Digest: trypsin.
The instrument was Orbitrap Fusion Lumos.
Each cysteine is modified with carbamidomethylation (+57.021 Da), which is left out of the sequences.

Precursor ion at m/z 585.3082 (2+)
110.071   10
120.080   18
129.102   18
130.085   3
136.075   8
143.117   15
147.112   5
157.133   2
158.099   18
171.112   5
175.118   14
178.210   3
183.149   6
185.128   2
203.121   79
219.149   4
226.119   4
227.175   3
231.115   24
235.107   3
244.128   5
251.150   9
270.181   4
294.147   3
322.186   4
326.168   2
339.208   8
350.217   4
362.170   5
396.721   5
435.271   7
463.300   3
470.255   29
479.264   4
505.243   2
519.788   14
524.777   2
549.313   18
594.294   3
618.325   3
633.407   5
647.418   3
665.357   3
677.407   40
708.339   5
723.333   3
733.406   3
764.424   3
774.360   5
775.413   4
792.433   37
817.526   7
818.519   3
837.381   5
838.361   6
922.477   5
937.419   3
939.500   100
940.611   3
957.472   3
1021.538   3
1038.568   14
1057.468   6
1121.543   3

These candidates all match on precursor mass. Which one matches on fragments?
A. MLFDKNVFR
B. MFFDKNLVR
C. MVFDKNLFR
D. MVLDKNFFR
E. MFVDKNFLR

Candidate C: MVFDKNLFR. Matching b and y ions: 4 for A, 3 for B, 13 for C, 7 for D and 9 for E.

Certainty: firm, 99%
Marked peaks: 175.118 (y1) | 322.186 (y2) | 435.271 (y3) | 549.313 (y4) | 677.407 (y5) | 339.208 (y5(2+)) | 792.433 (y6) | 396.721 (y6(2+)) | 939.500 (y7) | 470.255 (y7(2+)) | 1038.568 (y8) | 519.788 (y8(2+)) | 231.115 (b2) | 775.413 (y6-NH3) | 922.477 (y7-NH3) | 1021.538 (y8-NH3) | 203.121 (a2) | 244.128 (int DK) | 362.170 (int VFD) | 505.243 (int FDKN) | 120.080 (imm F)
Apparently also in the isolation window: GIVLHLLAVDDEGKM[Oxidation]K, 3+, precursor 585.32. Ions: 147.112 (y1) | 171.112 (b2) | 270.181 (b3) | 294.147 (y2) | 479.264 (y4) | 633.407 (b6) | 723.333 (y6) | 817.526 (b8) | 838.361 (y7) | 1121.543 (y10)